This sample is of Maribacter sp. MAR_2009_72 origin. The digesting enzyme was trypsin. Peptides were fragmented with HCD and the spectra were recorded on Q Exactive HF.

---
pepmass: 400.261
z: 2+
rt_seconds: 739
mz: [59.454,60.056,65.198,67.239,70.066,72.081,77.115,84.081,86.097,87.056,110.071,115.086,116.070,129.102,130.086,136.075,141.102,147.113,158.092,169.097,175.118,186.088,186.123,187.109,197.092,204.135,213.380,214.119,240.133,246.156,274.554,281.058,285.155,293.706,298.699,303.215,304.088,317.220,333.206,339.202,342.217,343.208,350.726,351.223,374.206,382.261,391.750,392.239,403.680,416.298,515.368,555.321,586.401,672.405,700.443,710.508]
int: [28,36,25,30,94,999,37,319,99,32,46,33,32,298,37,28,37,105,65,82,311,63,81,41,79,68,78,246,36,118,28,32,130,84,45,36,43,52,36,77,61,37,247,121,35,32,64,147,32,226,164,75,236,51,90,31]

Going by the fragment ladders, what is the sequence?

The precursor m/z of 400.261 at charge 2+ translates to a neutral mass of 798.507 Da.

Take water plus a proton (19.018) as the start and read the y series from the C-terminus:
y1 175.118: +156.100 = R
y2 303.215: +128.097 = K
y3 416.298: +113.083 = L/I
y4 515.368: +99.070 = V
y5 586.401: +71.033 = A
y6 700.443: +114.042 = N
Remaining mass between the last y ion and MH+: 99.07 = V

b ions, from the N-terminus, starting at a proton (1.007):
b2 214.119: +213.112 = possibly G + R, or N + V
b3 285.155: +71.036 = A

This spectrum was matched to VNAVLKR, which has a computed mass of 798.508 Da. Note that the steps do not separate L from I.

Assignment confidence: firm, 99%
Peak assignments:
y1: 175.118
y2: 303.215
y3: 416.298
y4: 515.368
y5: 586.401
y5++: 293.706
y6: 700.443
y6++: 350.726
b2: 214.119
b3: 285.155
y1-NH3: 158.092
y6-NH3++: 342.217
b2-NH3: 197.092
a2: 186.123
precursor-NH3++: 391.750
internal NA: 186.088
imm. V: 72.081
imm. K-NH3: 84.081
imm. L/I: 86.097
imm. N: 87.056